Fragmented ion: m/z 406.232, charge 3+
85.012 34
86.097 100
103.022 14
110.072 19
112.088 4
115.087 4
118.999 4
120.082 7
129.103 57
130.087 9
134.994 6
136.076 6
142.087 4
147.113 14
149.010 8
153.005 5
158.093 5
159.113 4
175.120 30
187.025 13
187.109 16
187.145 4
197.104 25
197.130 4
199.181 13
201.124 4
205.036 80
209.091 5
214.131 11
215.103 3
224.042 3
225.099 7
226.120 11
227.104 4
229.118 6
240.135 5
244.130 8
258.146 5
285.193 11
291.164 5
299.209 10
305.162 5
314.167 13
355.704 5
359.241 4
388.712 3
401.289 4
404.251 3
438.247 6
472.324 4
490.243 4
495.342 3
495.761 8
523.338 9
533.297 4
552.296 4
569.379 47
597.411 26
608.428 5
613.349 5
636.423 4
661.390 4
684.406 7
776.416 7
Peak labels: y1 +K = 147.11; y3 +KE = 404.25; y4 +E = 533.30; y5 +K = 661.39; y6 +D = 776.42; y6++ = 388.71; y7++ +V = 438.25; y8++ +D = 495.76; y9++ +L = 552.30; y1-H2O = 129.10; y1-NH3 = 130.09; y2-H2O = 258.15; a2 = 199.18; imm L/I = 86.10
Putative peptide: ILDVDKEKEK, probability 0.99
Chemical formula: C53H93N13O19
Share of listed intensity explained: 31%
Cleavages seen: 8 of 9
Neutral mass: 1215.674 Da
Another precursor seems to contribute: KDPLLAR/2 at m/z 406.75, with y1 = 175.12; b2 = 244.13; y3 = 359.24; y4 = 472.32; y5 = 569.38; y6 = 684.41

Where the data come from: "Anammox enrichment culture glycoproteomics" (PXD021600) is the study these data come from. Organisms in this study: Candidatus Kuenenia stuttgartensis and Candidatus Brocadia sapporoensis. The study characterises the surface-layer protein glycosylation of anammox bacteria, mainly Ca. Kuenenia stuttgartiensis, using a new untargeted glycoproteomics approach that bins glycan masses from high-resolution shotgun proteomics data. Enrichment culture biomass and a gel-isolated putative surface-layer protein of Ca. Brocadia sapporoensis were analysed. Bead-beating lysis, TCA precipitation, reduction/alkylation, trypsin digestion, HLB desalting, optional ZIC glycopeptide enrichment or in-gel digestion; nanoLC C18 on Q Exactive Plus, DDA top10 (MS2 17K or 140K resolution). Experimental condition: material: enrichment culture biomass. The protease here was trypsin. Fragmentation was carried out by HCD.